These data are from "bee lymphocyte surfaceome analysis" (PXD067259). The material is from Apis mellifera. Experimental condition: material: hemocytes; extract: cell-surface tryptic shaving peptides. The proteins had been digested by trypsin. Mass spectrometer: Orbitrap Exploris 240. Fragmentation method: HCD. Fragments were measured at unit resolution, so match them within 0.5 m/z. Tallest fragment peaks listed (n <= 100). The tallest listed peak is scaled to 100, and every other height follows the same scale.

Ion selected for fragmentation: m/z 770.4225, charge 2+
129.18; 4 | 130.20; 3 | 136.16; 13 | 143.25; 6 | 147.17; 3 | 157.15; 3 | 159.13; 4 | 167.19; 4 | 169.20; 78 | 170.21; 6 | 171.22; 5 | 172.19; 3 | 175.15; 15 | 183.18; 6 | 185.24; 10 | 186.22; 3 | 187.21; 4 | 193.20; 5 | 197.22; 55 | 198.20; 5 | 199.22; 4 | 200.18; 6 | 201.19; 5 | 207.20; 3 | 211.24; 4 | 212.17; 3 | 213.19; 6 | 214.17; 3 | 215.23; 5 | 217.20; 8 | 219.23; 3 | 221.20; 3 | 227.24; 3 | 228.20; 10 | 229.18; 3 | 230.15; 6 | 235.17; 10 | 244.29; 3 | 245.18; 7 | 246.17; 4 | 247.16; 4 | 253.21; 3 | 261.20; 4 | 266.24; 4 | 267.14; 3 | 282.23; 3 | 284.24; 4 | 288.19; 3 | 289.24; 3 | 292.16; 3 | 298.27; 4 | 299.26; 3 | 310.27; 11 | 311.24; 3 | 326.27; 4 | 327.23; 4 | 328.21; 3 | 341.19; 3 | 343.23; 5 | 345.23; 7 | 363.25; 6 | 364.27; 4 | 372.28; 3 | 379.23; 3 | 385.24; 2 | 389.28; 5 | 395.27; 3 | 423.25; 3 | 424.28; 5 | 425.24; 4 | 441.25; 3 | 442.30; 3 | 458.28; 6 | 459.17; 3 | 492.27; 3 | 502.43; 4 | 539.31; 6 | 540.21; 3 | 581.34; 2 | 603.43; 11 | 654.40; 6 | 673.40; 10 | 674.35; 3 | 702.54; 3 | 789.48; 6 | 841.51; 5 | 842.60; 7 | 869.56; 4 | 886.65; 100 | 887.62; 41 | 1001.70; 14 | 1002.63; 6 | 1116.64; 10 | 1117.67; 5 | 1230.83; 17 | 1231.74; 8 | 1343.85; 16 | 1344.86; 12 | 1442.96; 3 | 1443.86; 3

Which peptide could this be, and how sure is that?
1. PVLNDDPSVTLTIR: high

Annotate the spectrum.
175.15: y1, 389.28: y3, 502.43: y4, 603.43: y5, 702.54: y6, 789.48: y7, 886.65: y8, 1001.70: y9, 1116.64: y10, 1230.83: y11, 1343.85: y12, 1442.96: y13, 197.22: b2, 310.27: b3, 424.28: b4, 539.31: b5, 654.40: b6, 157.15: y1-H2O, 372.28: y3-NH3, 869.56: y8-NH3, 169.20: a2, 282.23: a3, 887.62: y8 isotope, 1002.63: y9 isotope, 1117.67: y10 isotope, 1231.74: y11 isotope, 1344.86: y12 isotope, 1443.86: y13 isotope